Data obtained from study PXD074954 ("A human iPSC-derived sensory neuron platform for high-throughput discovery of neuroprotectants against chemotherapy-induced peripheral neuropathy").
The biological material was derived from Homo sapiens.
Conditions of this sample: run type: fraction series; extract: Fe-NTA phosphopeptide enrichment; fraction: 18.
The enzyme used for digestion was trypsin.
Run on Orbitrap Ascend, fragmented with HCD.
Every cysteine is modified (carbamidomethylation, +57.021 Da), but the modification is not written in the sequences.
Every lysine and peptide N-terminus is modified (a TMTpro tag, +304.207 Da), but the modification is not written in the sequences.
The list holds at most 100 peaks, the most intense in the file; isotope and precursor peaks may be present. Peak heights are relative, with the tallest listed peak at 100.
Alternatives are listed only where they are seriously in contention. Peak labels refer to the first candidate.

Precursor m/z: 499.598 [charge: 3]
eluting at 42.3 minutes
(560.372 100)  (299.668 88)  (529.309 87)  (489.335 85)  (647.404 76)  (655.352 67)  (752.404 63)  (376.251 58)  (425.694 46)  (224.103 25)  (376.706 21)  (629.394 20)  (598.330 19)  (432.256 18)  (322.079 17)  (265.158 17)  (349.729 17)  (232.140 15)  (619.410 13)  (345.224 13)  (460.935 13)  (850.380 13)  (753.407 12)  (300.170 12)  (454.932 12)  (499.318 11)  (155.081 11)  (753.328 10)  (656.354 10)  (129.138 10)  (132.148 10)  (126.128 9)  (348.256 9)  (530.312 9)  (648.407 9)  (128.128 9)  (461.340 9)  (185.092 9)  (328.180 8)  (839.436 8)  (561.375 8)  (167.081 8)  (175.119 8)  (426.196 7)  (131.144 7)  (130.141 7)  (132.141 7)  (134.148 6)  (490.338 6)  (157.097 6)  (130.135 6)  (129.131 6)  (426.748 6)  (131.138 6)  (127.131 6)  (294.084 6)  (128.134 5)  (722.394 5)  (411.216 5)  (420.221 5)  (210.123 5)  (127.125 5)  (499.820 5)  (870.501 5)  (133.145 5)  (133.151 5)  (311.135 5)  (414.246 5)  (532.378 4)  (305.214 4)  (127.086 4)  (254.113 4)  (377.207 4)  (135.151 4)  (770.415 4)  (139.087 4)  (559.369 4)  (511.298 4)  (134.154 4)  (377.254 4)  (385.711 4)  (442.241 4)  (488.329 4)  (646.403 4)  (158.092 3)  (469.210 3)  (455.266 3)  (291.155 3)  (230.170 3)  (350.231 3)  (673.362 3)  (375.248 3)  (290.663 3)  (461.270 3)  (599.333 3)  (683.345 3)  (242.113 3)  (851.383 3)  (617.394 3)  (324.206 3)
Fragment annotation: 175.119 [y1] | 232.140 [y2] | 345.224 [y3] | 432.256 [y4] | 529.309 [y5] | 265.158 [y5++] | 753.328 [y7] | 850.380 [y8] | 425.694 [y8++] | 469.210 [y9++] | 376.251 [b1] | 489.335 [b2] | 560.372 [b3] | 647.404 [b4] | 158.092 [y1-NH3] | 414.246 [y4-H2O] | 511.298 [y5-H2O] | 598.330 [y6-H3PO4] | 299.668 [y6-H3PO4++] | 655.352 [y7-H3PO4] | 328.180 [y7-H3PO4++] | 752.404 [y8-H3PO4] | 376.706 [y8-H3PO4++] | 839.436 [y9-H3PO4] | 420.221 [y9-H3PO4++] | 629.394 [b4-H2O] | 870.501 [b7-H3PO4] | 348.256 [a1] | 461.340 [a2] | 532.378 [a3] | 619.410 [a4] | 127.086 [int. PG-CO] | 155.081 [int. PG] | 157.097 [int. SP-CO] | 167.081 [int. SP-H2O] | 185.092 [int. SP] | 224.103 [int. SPG-H2O] | 242.113 [int. SPG] | 322.079 [int. PGS(ph)] | 305.214 [intact tag] | 126.128 [tag reporter] | 127.125 [tag reporter] | 127.131 [tag reporter] | 128.128 [tag reporter] | 128.134 [tag reporter] | 129.131 [tag reporter] | 129.138 [tag reporter] | 130.135 [tag reporter] | 130.141 [tag reporter] | 131.138 [tag reporter] | 131.144 [tag reporter] | 132.141 [tag reporter] | 132.148 [tag reporter] | 133.145 [tag reporter] | 133.151 [tag reporter] | 134.148 [tag reporter] | 134.154 [tag reporter] | 135.151 [tag reporter] | 300.170 [y6-H3PO4++ isotope] | 377.207 [y8-H3PO4++ isotope] | 377.254 [b1 isotope] | 426.196 [y8++ isotope] | 490.338 [b2 isotope] | 530.312 [y5 isotope] | 561.375 [b3 isotope] | 599.333 [y6-H3PO4 isotope] | 648.407 [b4 isotope] | 656.354 [y7-H3PO4 isotope] | 753.407 [y8-H3PO4 isotope] | 851.383 [y8 isotope]
Best hit: AIASPGS(ph)PSLGR 99%
PTMs: phosphorylation on S7
Molecular formula: C55[13C]7H107N16[15N]2O22P
Matched intensity: 89%
Bond coverage: 10 of 11
Species: Homo sapiens
Neutral mass: 1495.772 Da
Order not shown by the fragments: G6-S7